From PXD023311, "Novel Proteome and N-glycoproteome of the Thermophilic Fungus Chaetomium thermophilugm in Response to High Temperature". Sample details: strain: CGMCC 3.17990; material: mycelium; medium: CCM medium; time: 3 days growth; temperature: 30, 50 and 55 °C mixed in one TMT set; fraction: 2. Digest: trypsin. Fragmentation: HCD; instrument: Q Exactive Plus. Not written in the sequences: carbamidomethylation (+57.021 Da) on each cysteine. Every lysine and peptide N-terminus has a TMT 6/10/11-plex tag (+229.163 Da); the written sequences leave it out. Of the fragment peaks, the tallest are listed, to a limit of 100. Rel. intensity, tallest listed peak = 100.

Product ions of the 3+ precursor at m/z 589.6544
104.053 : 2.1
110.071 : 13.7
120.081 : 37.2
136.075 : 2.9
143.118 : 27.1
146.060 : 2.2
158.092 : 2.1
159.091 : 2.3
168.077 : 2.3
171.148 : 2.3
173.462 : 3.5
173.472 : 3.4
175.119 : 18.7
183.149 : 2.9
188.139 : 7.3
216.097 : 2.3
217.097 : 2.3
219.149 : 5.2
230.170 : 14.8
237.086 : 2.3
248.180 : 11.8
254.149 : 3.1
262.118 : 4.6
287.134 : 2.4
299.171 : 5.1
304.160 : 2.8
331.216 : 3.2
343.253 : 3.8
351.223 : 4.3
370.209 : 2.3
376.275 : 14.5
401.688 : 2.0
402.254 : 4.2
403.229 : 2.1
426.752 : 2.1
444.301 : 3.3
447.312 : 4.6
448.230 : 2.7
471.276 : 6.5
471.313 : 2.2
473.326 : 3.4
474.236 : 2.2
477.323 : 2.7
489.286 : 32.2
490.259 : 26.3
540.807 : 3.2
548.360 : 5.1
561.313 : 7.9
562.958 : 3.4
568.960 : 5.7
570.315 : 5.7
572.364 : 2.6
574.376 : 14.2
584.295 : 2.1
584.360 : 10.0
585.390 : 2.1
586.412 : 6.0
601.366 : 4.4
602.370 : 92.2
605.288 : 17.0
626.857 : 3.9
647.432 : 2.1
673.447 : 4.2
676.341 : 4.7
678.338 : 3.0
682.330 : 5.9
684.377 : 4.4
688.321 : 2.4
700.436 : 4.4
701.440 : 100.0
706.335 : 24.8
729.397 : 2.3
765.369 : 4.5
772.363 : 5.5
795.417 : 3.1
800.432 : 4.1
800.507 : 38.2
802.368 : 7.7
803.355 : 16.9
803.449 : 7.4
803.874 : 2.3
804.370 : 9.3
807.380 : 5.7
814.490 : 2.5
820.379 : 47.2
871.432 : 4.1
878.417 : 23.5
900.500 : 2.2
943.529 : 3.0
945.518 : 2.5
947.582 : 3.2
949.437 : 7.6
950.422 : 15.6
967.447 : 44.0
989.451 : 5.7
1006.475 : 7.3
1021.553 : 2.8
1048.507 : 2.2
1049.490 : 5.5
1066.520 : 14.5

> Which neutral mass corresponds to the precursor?
The expression (m/z − 1.00728) × 3 evaluates to 1765.941 Da.

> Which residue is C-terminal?
R, that is, arginine.

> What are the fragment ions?
175.119 -> y1, 304.160 -> y2, 403.229 -> y3, 490.259 -> y4, 605.288 -> y5, 706.335 -> y6, 820.379 -> y7, 967.447 -> y8, 1066.520 -> y9, 331.216 -> b1, 402.254 -> b2, 489.286 -> b3, 602.370 -> b4, 701.440 -> b5, 800.507 -> b6, 947.582 -> b7, 158.092 -> y1-NH3, 287.134 -> y2-NH3, 688.321 -> y6-H2O, 802.368 -> y7-H2O, 803.355 -> y7-NH3, 401.688 -> y7-H2O++, 949.437 -> y8-H2O, 950.422 -> y8-NH3, 1048.507 -> y9-H2O, 1049.490 -> y9-NH3, 471.276 -> b3-H2O, 584.360 -> b4-H2O, 574.376 -> a4, 673.447 -> a5, 216.097 -> NT internal, 262.118 -> FN internal, 120.081 -> F immonium, 230.170 -> cleaved tag

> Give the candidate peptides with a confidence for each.
TASIVVFNTDSVER
Chance of being right: 99%
Probable co-eluting peptide: VDGVEAVAM(+15.99)VTAK, charge 3, m/z 588.67; its peaks: 376.275 -> y1, 447.312 -> y2, 548.360 -> y3, 647.432 -> y4, 729.397 -> b5, 800.432 -> b6